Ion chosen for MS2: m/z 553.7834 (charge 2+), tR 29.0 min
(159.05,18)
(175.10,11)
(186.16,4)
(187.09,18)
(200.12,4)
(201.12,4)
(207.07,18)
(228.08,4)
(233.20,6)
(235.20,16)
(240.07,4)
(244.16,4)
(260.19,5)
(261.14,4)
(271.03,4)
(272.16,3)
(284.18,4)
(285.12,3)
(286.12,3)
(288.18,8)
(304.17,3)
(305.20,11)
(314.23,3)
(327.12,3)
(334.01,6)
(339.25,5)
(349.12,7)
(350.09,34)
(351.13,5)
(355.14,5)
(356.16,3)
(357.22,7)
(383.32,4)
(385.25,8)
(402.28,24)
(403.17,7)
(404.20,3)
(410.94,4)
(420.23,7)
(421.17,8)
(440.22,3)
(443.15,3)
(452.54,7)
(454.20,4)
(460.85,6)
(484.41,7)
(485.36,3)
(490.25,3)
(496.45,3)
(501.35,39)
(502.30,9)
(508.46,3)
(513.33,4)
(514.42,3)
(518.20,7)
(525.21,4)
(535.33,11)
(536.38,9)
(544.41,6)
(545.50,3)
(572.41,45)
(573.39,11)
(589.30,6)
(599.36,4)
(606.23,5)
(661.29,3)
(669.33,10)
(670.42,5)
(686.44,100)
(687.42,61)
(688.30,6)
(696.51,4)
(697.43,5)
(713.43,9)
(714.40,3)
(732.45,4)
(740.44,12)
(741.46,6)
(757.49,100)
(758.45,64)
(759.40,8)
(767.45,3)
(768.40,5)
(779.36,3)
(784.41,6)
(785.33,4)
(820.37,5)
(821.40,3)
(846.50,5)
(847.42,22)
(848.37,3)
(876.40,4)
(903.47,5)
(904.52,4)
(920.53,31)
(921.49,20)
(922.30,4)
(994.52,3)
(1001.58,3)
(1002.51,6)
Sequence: DAYANAVNIR (99%)
Chemical formula: C47H75N15O16
Error: +0.6 ppm
Intensity explained: 59%
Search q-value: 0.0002
Measured neutral mass: 1105.552 Da
Residues the ladder does not order: D1-A2
Matched peaks:
| m/z | ion |
|---|---|
| 757.49 | y7 |
| 686.44 | y6 |
| 758.45 | y7 13C |
| 572.41 | y5 |
| 501.35 | y4 |
| 350.09 | b3 |
| 920.53 | y8 |
| 402.28 | y3 |
| 921.49 | y8 13C |
| 187.09 | b2 |
| 159.05 | a2 |
| 740.44 | y7-NH3 |
| 573.39 | y5 13C |
| 175.10 | y1 |
| 535.33 | b5 |
| 669.33 | y6-NH3 |
| 502.30 | y4 13C |
| 385.25 | y3-NH3 |
| 421.17 | b4 |
| 288.18 | y2 |
| 518.20 | b5-NH3 |
| 741.46 | y7-NH3 13C |
| 589.30 | b6-NH3 |
| 351.13 | b3 13C |
| 670.42 | y6-NH3 13C |
| 606.23 | b6 |
| 903.47 | y8-NH3 |

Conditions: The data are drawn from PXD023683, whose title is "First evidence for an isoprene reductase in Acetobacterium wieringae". Conditions of this sample: organism: enrichment culture (Acetobacterium wieringae and Comamonas sp.); material: cells; medium: H2/bicarbonate minimal medium; treatment: no isoprene; time: 10 days. The proteins underwent trypsin digestion. The instrument was Orbitrap Fusion Lumos, and the fragmentation method was HCD. MS2 resolution: low (0.5 m/z tolerance).